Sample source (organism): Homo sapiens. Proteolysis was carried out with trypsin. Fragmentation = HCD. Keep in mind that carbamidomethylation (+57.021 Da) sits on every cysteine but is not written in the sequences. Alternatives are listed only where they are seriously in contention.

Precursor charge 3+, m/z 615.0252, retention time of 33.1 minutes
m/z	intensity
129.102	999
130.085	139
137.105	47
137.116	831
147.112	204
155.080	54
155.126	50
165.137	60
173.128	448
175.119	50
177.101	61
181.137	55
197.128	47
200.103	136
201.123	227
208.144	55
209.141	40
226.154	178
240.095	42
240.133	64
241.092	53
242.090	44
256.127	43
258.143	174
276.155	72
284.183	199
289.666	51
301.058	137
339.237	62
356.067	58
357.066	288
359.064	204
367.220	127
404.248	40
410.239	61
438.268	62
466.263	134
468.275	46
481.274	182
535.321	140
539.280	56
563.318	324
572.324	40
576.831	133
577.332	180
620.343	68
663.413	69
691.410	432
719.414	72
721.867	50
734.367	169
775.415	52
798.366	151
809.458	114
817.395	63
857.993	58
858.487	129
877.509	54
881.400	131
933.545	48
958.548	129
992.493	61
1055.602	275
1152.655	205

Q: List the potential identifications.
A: KPPTGPLPPSKEPLKEK
Confidence: 99%

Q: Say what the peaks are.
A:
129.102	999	y1-H2O
130.085	139	y1-NH3
137.105	47	?
137.116	831	?
147.112	204	y1
155.080	54	?
155.126	50	?
165.137	60	?
173.128	448	?
175.119	50	?
177.101	61	?
181.137	55	?
197.128	47	?
200.103	136	?
201.123	227	?
208.144	55	b2-H2O
209.141	40	?
226.154	178	b2
240.095	42	?
240.133	64	?
241.092	53	?
242.090	44	?
256.127	43	internal-PTG
258.143	174	y2-H2O
276.155	72	y2
284.183	199	?
289.666	51	b6++
301.058	137	?
339.237	62	internal-PLK
356.067	58	?
357.066	288	?
359.064	204	?
367.220	127	?
404.248	40	y3
410.239	61	internal-PPSK
438.268	62	?
466.263	134	internal-PTGPL
468.275	46	internal-KEPL
481.274	182	b5
535.321	140	?
539.280	56	internal-PPSKE
563.318	324	internal-PPTGPL
572.324	40	y16+++
576.831	133	y10++
577.332	180	y10++ iso1
620.343	68	?
663.413	69	a7
691.410	432	b7
719.414	72	?
721.867	50	?
734.367	169	?
775.415	52	?
798.366	151	?
809.458	114	y15++
817.395	63	?
857.993	58	y16++
858.487	129	?
877.509	54	?
881.400	131	?
933.545	48	?
958.548	129	y8
992.493	61	?
1055.602	275	y9
1152.655	205	y10